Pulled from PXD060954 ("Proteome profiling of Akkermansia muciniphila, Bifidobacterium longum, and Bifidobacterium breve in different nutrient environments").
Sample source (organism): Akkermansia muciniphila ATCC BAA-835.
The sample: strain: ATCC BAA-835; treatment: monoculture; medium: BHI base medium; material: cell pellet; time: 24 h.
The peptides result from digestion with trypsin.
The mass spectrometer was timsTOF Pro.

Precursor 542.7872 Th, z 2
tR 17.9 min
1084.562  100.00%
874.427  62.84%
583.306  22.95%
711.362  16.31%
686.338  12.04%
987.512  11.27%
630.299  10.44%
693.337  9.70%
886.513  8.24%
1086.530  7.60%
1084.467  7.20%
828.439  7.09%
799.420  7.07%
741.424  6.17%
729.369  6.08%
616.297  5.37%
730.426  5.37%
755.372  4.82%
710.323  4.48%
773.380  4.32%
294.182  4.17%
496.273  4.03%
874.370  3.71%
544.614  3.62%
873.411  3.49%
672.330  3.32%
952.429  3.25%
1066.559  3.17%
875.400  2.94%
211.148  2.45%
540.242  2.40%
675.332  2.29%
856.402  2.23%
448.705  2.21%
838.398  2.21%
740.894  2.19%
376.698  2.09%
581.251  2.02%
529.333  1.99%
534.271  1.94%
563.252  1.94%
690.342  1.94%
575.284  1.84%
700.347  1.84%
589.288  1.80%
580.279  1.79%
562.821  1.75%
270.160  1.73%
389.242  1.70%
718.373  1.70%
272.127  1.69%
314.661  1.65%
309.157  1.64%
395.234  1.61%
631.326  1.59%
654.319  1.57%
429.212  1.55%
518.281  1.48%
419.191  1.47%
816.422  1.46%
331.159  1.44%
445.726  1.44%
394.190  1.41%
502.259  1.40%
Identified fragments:
- y(2) +FK, 294.182
- y(3) +T, 395.234
- y(4) +T, 496.273
- y(5) +S, 583.306
- y(6) +Q, 711.362
- y(7) +Y, 874.427
- y(8) +I, 987.512
- b(2) +PI, 211.148
- b(4) +YQ, 502.259
- b(5) +S, 589.288
- b(6) +T, 690.342
- y(7)-H2O, 856.402
- y(7)-NH3++, 429.212
- b(6)-H2O, 672.330
- b(7)-H2O, 773.380
- p-NH3++, 534.271
- p, 1084.562
Peptide call: PIYQSTTFK (firm)
Molecular formula: C51H77N11O15
Calculated mass: 1083.5601 Da
Error: -0.2 ppm
Bond coverage: 7 of 8
Protein's organism: Akkermansia muciniphila
Precursor neutral mass: 1083.560 Da
Peptide ends: one end was not made by the enzyme